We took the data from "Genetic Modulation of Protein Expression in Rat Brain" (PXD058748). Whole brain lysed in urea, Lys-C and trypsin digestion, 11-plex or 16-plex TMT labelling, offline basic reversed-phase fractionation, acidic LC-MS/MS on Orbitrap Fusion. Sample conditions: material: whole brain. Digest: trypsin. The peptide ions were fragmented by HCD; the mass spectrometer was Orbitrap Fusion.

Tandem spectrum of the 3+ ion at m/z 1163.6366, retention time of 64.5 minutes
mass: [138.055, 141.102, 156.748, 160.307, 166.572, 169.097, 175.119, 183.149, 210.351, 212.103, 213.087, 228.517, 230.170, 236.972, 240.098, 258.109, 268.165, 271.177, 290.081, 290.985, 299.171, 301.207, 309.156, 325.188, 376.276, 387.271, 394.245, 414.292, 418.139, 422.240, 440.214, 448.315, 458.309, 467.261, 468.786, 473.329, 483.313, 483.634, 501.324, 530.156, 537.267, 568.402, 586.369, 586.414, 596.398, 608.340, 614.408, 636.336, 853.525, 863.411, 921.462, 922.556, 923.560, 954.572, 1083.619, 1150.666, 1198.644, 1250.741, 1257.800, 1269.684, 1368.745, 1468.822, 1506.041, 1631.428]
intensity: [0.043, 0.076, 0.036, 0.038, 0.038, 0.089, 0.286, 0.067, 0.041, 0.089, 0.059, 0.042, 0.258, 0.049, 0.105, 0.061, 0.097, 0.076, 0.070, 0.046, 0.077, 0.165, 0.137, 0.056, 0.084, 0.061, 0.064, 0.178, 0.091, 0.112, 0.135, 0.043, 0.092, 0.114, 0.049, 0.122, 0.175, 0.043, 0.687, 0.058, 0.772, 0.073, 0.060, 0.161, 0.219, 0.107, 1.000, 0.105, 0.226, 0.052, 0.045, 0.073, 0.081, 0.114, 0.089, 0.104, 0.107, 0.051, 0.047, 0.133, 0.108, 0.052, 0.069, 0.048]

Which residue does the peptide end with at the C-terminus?
R, that is, arginine.

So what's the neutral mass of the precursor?
Take the m/z, subtract 1.00728, multiply what remains by 3, and you get 3487.888 Da.

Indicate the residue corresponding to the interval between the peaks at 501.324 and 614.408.
For a gap of 113.084, the match is leucine or isoleucine (L/I), with residue mass 113.084.

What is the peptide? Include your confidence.
[+229.1629]-ALSIPPNIDVLLC[+57.0215]EQEVVADETPAVQAVLR [very high]

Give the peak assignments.
int. PA-CO at 141.102; int. PA at 169.097; y(1) at 175.119; int. PN at 212.103; whole tag at 230.170; int. EQ-H2O at 240.098; int. EQ at 258.109; int. PAV at 268.165; y(2)-NH3 at 271.177; int. C[+57.0215]E at 290.081; int. AVQ at 299.171; b(1) at 301.207; int. PPN at 309.156; int. PNI at 325.188; y(3) at 387.271; b(2) at 414.292; int. C[+57.0215]EQ at 418.139; int. IPPN at 422.240; int. PNID at 440.214; y(4) at 458.309; int. PAVQA at 467.261; y(9)-H2O^2 at 468.786; a(3) at 473.329; b(3)-H2O at 483.313; b(3) at 501.324; int. PPNID at 537.267; y(5) at 586.369; a(4) at 586.414; b(4)-H2O at 596.398; b(4) at 614.408; int. PPNIDV at 636.336; y(8) at 853.525; b(7) at 922.556; b(7) M+1 at 923.560; y(9) at 954.572; y(10) at 1083.619; b(9) at 1150.666; y(11) at 1198.644; y(12) at 1269.684; y(13) at 1368.745

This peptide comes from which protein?
ATP-binding cassette sub-family F member 1 (Abcf1, Q6MG08), residues 347 to 376; number of other genes with the same peptide: 1.

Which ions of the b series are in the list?
b1, b2, b3, b4, b7 and b9.

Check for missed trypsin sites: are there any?
None present.

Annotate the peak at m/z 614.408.
That's b(4) at m/z 614.408, in other words the first 4 residues (ALSI), charge 1+.